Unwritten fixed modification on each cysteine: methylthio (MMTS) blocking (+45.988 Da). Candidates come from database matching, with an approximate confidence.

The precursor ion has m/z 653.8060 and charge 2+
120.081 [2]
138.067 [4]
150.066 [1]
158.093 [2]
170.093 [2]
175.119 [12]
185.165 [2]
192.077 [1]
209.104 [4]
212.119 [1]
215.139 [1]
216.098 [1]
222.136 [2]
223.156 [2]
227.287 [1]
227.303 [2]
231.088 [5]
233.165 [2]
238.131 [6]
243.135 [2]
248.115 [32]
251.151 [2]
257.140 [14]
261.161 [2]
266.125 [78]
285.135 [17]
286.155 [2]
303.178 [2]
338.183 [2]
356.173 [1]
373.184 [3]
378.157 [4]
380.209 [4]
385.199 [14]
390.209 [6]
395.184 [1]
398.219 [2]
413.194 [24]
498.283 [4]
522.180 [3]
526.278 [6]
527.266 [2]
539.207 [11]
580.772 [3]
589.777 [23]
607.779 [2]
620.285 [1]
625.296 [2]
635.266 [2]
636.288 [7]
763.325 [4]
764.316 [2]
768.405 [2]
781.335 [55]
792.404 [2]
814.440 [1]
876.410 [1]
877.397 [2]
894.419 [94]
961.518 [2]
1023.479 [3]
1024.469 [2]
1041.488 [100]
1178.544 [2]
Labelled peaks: y1 +R = 175.12; y2 +Q = 303.18; y3 +S = 390.21; y4 +C = 539.21; y6 +EL = 781.34; y7 +I = 894.42; y8 +F = 1041.49; y9 +H = 1178.54; y9^2+ = 589.78; y10^2+ +A = 625.30; b3 +GAH = 266.13; b4 +F = 413.19; b5 +I = 526.28; b7 +EL = 768.41; y1-17 = 158.09; y2-17 = 286.16; y3-17 = 373.18; y4-17 = 522.18; y5-17 = 635.27; y6-18 = 763.33; y6-17 = 764.32; y7-18 = 876.41; y7-17 = 877.40; y8-18 = 1023.48; y8-17 = 1024.47; y9-18^2+ = 580.77; b3-18 = 248.12; b4-18 = 395.18; a3 = 238.13; a4 = 385.20; a5 = 498.28; internal AH = 209.10; internal IE-28 = 215.14; internal SQ = 216.10; internal FI-28 = 233.17; internal IE = 243.14; internal HF-28 = 257.14; internal FI = 261.16; internal HF = 285.14; internal AHF = 356.17; internal HFI = 398.22; internal HFIE = 527.27; immonium F = 120.08
Matches:
  GAHFIELCSQR | almost certain
Calculated monoisotopic mass: 1305.5958 Da | Error: +1.3 ppm | Matched intensity: 92% | Bond coverage: 9 of 10 | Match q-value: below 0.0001 | Observed mass: 1305.597 Da

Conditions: Source species: Arabidopsis thaliana. Conditions of this sample: strain: Col-0; material: seedlings, 7-day-old; extract: streptavidin pull-down of biotinylated proteins, on-bead trypsin digest. The digest was prepared with trypsin. Instrument used: Orbitrap Exploris 480. Fragmentation used: HCD.